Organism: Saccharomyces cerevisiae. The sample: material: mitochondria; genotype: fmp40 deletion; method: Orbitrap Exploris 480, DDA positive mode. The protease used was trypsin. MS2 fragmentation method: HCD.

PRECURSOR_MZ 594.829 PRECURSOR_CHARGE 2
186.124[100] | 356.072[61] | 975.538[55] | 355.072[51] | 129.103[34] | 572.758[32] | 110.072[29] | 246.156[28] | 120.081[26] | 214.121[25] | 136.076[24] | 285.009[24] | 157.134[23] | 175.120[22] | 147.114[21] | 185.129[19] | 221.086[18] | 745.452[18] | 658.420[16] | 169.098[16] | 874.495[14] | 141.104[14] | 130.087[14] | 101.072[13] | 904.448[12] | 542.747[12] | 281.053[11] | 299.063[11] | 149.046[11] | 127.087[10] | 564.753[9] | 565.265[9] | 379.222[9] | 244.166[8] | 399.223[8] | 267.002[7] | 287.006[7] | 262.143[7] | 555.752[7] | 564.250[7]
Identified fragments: a2 at 186.124; y9 at 975.538; y1-H2O at 129.103; b2 at 214.121; y1 at 147.114; y7 at 745.452; y6 at 658.420; y8 at 874.495; y1-NH3 at 130.087
Best match: NVTESPTSLIK
Confidence: near certain, 99%
Chemical formula: C51H89N13O19
Calculated mass: 1187.6398 Da
Bonds covered: 5 of 10
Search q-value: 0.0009
Species: Saccharomyces cerevisiae
Observed mass: 1187.643 Da